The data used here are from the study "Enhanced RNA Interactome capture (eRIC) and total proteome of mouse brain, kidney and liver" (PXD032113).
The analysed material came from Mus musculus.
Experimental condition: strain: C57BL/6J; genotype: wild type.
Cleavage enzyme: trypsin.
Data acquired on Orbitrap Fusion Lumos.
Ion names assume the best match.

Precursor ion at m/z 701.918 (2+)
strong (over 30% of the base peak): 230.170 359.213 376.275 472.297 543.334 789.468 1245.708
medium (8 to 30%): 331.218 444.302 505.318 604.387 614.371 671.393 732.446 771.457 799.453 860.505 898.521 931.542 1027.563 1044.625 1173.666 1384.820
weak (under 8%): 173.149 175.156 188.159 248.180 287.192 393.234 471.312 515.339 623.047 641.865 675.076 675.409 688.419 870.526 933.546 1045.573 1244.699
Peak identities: 230.17: cleaved tag; 359.21: b1; 376.28: y1; 543.33: b3; 472.30: b2; 789.47: y5; 799.45: b6; 931.54: y7; 614.37: b4; 860.51: y6; 505.32: y2; 331.22: a1; 604.39: y3; 1044.63: y8; 1027.56: b8; 444.30: a2; 898.52: b7; 671.39: b5; 771.46: y5-H2O; 732.45: y4; 515.34: a3; 870.53: a7
Proposed sequence: [+229.1629]-ELAAGQVEK[+229.1629]
How sure: 99%
Modifications: a TMT 6/10/11-plex tag on the N-terminus and a TMT 6/10/11-plex tag on K9
Formula: C56[13C]8H109N13[15N]2O19
Theoretical neutral mass: 1401.8233 Da
Share of listed intensity explained: 82%
Taxon: Mus musculus
Order not shown by the fragments: none